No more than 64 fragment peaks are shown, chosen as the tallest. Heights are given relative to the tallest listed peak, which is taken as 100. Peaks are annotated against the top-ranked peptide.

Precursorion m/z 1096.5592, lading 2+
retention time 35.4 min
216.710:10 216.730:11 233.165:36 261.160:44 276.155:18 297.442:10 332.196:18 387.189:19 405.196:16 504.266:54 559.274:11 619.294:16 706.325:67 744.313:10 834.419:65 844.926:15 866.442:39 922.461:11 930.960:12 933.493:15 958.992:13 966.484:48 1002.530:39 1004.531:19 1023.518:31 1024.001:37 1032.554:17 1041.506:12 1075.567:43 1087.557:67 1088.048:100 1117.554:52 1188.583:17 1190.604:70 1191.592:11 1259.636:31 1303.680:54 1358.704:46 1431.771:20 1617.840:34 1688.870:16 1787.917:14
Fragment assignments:
- y2 +EK, 276.16
- y3 +E, 405.20
- y4 +V, 504.27
- y5 +D, 619.29
- y6 +S, 706.33
- y7 +K, 834.42
- y8 +V, 933.49
- y9 +A, 1004.53
- y10 +A, 1075.57
- y11 +D, 1190.60
- y12 +I, 1303.68
- y13 +K, 1431.77
- y15 +GE, 1617.84
- y16(2+) +N, 866.44
- y17(2+) +E, 930.96
- y18(2+) +A, 966.48
- b2 +FL, 261.16
- b3 +A, 332.20
- b9, 1002.53
- b10 +D, 1117.55
- b10(2+), 559.27
- b11 +A, 1188.58
- b12 +A, 1259.64
- b13 +V, 1358.70
- b16 +KSD, 1688.87
- b16(2+), 844.93
- b17 +V, 1787.92
- b18(2+) +E, 958.99
- b19(2+) +E, 1023.52
- y3-H2O, 387.19
- y17-NH3(2+), 922.46
- b7-NH3, 744.31
- a2, 233.17
- p-H2O(2+), 1087.56
- p-NH3(2+), 1088.05
Best hit: FLAENGEKIDAAVKSDVEEK
ID confidence: almost certain
Alternative assignments: nothing close
Modifications: none | Molecular formula: C95H154N24O35 | Calculated monoisotopic mass: 2191.1008 Da | Error: +1.4 ppm | Explained intensity: 92% | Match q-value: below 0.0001 | Source protein: Chaperone protein DnaK (dnaK, Q0RBC4) | Species: Frankia alni | Precursor neutral mass: 2191.104 Da

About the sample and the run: Origin (species): Frankia alni ACN14a. Conditions of this sample: strain: ACN14a. Enzyme used for proteolysis: trypsin. Instrument used: Q Exactive.